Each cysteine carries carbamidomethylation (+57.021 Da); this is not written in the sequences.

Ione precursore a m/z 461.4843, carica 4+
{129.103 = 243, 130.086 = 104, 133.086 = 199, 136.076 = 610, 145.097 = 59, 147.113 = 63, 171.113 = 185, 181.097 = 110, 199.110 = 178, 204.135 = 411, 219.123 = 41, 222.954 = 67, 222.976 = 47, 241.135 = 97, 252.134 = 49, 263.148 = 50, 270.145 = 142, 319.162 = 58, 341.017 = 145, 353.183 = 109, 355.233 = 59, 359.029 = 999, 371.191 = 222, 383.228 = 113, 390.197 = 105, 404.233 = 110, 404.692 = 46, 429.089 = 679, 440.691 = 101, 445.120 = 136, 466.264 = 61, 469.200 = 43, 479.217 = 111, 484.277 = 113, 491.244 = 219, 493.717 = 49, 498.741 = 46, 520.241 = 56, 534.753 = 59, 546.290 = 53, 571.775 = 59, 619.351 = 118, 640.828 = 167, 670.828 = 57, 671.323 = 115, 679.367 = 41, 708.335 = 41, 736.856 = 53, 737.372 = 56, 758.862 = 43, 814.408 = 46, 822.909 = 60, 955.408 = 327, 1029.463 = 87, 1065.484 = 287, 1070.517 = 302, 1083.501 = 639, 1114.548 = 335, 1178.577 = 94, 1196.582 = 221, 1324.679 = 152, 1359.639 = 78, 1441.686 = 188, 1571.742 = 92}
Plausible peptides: unidentified
Neutral mass: 1841.908 Da

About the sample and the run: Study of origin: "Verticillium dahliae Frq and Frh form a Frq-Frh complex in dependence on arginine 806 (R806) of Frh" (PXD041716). The material is from Verticillium dahliae JR2. Conditions of this sample: strain: JR2; material: mycelium; medium: simulated xylem medium; time: 2 days; extract: GFP pull-down eluate. Protein digestion was performed with trypsin. The spectra were recorded on Q Exactive HF. Multiply charged fragments may be listed at their singly charged m/z, since the data were charge-deconvoluted.